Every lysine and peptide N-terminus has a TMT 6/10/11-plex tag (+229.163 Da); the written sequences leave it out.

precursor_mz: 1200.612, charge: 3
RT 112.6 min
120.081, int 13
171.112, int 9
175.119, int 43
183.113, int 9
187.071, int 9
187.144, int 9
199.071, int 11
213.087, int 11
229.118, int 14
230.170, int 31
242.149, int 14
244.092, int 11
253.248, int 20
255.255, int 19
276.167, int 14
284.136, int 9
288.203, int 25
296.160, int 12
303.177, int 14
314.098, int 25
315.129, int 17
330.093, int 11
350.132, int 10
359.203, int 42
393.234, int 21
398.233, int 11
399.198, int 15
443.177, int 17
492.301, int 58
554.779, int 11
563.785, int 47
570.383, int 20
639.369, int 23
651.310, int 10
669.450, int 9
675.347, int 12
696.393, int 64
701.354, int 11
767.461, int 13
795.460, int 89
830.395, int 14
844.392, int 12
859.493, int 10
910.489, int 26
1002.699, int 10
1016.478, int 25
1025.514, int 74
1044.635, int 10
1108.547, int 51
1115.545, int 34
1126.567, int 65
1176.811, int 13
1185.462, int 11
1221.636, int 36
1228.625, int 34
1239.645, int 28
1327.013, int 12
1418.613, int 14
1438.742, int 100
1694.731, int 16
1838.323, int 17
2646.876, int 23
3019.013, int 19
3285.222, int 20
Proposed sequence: YVFGVDDTLQALDAGAVETLIVWENLDM[+15.9949]TR (very likely)
Mods: oxidation on M28
Monoisotopic mass: 3598.8068 Da
Explained intensity: 66%
Protein: Ethylene-responsive transcription factor 13 (KIW84_013405, A0A9D5BKB0)
Residues: 345-374
Measured neutral mass: 3598.814 Da
Residues whose order the peaks leave open: Q10-A11, L12-N25, L26-M28
Peaks accounted for: y1 +R (175.119), y2 +T (276.167), y5 +LDM[+15.9949] (651.310), b1 +Y (393.234), b2 +V (492.301), b3 +F (639.369), b4 +G (696.393), b5 +V (795.460), b6 +D (910.489), b7 +D (1025.514), b8 +T (1126.567), b9 +L (1239.645), b11 +QA (1438.742), y3-CH4SO (359.203), y6-CH4SO (701.354), y7-CH4SO (830.395), y8-CH4SO (1016.478), y9-CH4SO (1115.545), y22-H2O 2+ (1228.625), b8-H2O (1108.547), b9-H2O (1221.636), a5 (767.461), internal AV (171.112), internal DA (187.071), internal LD (229.118), internal LQ (242.149), internal EN (244.092), internal DAGA (315.129), immonium F (120.081), cleaved tag (230.170)

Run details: Origin (species): Lathyrus oleraceus subsp. oleraceus. Conditions of this sample: material: seed protein isolate. Proteins were proteolysed with trypsin. Acquisition was done on Q Exactive.